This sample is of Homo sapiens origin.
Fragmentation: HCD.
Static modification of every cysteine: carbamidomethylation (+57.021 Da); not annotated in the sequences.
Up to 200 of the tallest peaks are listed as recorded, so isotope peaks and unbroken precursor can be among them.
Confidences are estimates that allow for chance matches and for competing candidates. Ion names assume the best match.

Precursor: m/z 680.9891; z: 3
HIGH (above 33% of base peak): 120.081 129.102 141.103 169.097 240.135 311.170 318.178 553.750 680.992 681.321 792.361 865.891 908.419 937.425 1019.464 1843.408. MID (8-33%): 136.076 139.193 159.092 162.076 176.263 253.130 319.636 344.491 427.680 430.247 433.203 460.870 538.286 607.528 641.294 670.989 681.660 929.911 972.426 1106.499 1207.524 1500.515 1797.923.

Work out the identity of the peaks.
318.18 = y3 +GNK, 433.20 = y4 +N(+0.98), 641.29 = y6 +HA, 1019.46 = y10, 1106.50 = y11 +S, 553.75 = y11(2+), 1207.52 = y12 +T, 792.36 = y16(2+), 865.89 = y17(2+) +F, 169.10 = b2 +PA, 240.14 = b3 +A, 311.17 = b4 +A, 129.10 = y1-H2O, 141.10 = a2, 120.08 = imm(F)

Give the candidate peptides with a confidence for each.
PAAAFSAAFTSPGSHHAN(+0.98)GNK
Match probability: 98%

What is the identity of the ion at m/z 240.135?
The peak at m/z 240.135 is the ion b3, which here means the first 3 residues (PAA), charge 1+.